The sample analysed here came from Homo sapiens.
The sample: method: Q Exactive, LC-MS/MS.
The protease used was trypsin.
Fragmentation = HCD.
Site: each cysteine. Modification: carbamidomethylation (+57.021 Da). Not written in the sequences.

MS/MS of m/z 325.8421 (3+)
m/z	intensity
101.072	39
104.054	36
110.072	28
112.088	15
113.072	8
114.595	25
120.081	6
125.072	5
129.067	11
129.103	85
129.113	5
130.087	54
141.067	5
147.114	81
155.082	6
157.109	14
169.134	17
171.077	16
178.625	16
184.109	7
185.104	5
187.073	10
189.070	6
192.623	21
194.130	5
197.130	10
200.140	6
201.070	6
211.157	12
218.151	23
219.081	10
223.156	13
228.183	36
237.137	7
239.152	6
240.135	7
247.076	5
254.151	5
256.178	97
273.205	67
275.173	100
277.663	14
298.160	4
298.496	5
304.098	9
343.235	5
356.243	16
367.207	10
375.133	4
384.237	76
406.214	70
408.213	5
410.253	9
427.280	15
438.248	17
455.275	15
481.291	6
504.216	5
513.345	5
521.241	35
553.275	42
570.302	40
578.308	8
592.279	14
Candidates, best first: {"RVQAN[Deamidated]MGAK": "99%"}
Mods: deamidation on N5 | Elemental formula: C39H70N14O13S | Error: +7.9 ppm | From protein: Methylmalonate-semialdehyde/malonate-semialdehyde dehydrogenase [acylating], mitochondrial (ALDH6A1, Q02252) | Residues: 279-287 | Organism: Homo sapiens | Observed mass: 974.504 Da
Peak identities:
mz,ion
147.11,y1
218.15,y2
275.17,y3
406.21,y4
521.24,y5
592.28,y6
256.18,b2
384.24,b3
192.62,b3 2+
455.28,b4
570.30,b5
129.10,y1-H2O
130.09,y1-NH3
200.14,y2-H2O
504.22,y5-NH3
239.15,b2-NH3
120.08,b2-NH3 2+
367.21,b3-NH3
184.11,b3-NH3 2+
438.25,b4-NH3
553.28,b5-NH3
129.11,a1
228.18,a2
356.24,a3
427.28,a4
129.07,int GA
187.07,int AN[Deamidated]
189.07,int MG
219.08,int N[Deamidated]M-CO
247.08,int N[Deamidated]M
304.10,int N[Deamidated]MG
375.13,int AN[Deamidated]MG
101.07,Imm-Q
104.05,Imm-M
112.09,Imm-R-NH3